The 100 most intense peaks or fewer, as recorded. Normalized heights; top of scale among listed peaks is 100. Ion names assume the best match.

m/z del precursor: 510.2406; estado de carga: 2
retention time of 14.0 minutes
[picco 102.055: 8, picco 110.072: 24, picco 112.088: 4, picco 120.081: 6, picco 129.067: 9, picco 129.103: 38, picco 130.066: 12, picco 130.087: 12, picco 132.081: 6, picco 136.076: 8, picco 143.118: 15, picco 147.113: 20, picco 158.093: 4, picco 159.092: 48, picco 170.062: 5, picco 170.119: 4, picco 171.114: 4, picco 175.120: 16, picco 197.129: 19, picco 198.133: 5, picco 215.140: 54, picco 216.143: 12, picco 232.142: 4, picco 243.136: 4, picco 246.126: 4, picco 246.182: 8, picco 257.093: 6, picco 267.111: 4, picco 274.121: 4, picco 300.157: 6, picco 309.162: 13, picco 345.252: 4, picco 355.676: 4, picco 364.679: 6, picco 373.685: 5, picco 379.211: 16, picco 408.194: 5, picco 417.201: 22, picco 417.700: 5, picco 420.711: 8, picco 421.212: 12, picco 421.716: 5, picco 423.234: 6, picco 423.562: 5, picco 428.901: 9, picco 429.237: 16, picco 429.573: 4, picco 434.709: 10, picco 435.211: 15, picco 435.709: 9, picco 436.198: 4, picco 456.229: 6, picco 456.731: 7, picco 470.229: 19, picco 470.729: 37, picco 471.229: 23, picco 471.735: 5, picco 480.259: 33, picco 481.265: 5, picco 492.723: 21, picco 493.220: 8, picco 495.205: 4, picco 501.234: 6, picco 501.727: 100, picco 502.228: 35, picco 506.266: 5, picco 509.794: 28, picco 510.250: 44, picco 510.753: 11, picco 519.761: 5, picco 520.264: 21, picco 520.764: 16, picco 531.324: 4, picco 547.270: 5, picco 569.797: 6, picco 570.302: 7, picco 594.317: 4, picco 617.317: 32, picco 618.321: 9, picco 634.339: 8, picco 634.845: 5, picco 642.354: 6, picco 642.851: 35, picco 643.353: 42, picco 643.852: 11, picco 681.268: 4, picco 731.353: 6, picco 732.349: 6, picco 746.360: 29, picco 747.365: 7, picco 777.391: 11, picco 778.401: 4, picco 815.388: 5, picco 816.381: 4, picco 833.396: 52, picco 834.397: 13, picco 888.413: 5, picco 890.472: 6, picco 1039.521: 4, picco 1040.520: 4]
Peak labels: 175.12 y(1) +R, 379.21 y(3) +GF, 480.26 y(4) +T, 617.32 y(5) +H, 309.16 y(5)(2+), 746.36 y(6) +E, 373.69 y(6)(2+), 833.40 y(7) +S, 417.20 y(7)(2+), 274.12 b(2) +WS, 158.09 y(1)-NH3, 300.16 y(5)-H2O(2+), 364.68 y(6)-H2O(2+), 815.39 y(7)-H2O, 408.19 y(7)-H2O(2+), 246.13 a(2), 501.23 precursor-H2O(2+), 501.73 precursor-NH3(2+), 102.06 imm. E, 110.07 imm. H, 112.09 imm. R-NH3, 120.08 imm. F, 159.09 imm. W, 417.70 y(7)(2+) iso1, 481.27 y(4) iso1, 502.23 precursor-NH3(2+) iso1, 618.32 y(5) iso1, 747.37 y(6) iso1, 834.40 y(7) iso1
Peptide: WSEHTGFR (confidence 99%)
Mods: none
Molecular formula: C46H62N14O13
Monoisotopic mass: 1018.4621 Da
Precursor mass error: +4.5 ppm
Intensity explained: 39%
Bond coverage: 6 of 7
Species: Nitratidesulfovibrio vulgaris
Measured neutral mass: 1018.467 Da

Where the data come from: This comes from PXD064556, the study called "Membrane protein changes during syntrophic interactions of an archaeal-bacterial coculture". Organisms in this study: Nitratidesulfovibrio vulgaris str. Hildenborough and Methanococcus maripaludis S2. Sample details: material: whole cells; medium: CCMA medium, anaerobic, 37 °C; time: stationary phase. Peptides were produced with trypsin as the protease. Setup: Orbitrap Exploris 480, HCD.